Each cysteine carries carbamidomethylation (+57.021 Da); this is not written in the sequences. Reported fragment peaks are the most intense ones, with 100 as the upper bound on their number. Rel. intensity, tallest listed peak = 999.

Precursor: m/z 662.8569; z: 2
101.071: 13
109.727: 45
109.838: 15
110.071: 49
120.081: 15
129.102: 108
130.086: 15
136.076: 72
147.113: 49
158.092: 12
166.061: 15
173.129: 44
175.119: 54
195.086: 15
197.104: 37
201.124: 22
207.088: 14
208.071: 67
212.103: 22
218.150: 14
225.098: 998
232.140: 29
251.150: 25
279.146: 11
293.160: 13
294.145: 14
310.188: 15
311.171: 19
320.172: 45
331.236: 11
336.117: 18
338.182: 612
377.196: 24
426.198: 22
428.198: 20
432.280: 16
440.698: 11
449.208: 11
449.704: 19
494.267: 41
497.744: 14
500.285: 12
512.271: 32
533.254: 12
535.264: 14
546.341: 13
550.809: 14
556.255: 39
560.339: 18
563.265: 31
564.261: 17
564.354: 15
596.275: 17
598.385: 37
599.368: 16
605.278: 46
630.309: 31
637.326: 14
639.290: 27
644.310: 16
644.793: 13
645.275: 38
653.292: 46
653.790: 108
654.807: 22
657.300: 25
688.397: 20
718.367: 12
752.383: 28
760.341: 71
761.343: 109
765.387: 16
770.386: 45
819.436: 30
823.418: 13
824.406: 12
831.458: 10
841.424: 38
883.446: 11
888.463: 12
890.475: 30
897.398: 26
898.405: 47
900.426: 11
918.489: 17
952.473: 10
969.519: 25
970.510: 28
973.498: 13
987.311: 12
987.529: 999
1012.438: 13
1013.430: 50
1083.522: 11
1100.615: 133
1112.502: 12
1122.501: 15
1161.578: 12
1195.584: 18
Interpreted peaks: 101.07 is imm. Q, 110.07 is imm. H, 129.10 is y1-H2O, 130.09 is y1-NH3, 147.11 is y1, 197.10 is a2, 201.12 is y2-NH3, 207.09 is b2-H2O, 218.15 is y2, 225.10 is b2, 251.15 is internal HI, 310.19 is a3, 320.17 is b3-H2O, 331.24 is y3, 338.18 is b3, 428.20 is internal PAMQ, 432.28 is y4, 494.27 is y9++, 497.74 is b9++, 550.81 is y10++, 556.26 is internal PAMQQ, 560.34 is y5, 657.30 is internal PAMQQT, 688.40 is y6, 819.44 is y7, 890.48 is y8, 969.52 is y9-H2O, 970.51 is y9-NH3, 987.53 is y9, 1100.62 is y10, 1161.58 is b11-NH3
Best candidate: SHIPAMQQTLAK, 0.99
Error: +1.8 ppm

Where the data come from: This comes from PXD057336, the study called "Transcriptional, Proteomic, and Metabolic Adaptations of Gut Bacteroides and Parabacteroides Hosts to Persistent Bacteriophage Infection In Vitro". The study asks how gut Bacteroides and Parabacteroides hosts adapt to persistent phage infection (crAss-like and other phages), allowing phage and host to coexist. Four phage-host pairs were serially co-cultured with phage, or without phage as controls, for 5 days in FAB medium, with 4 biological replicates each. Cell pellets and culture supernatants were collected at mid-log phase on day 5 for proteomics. Cleavage enzyme: trypsin. Measured on Orbitrap Exploris 480 (HCD).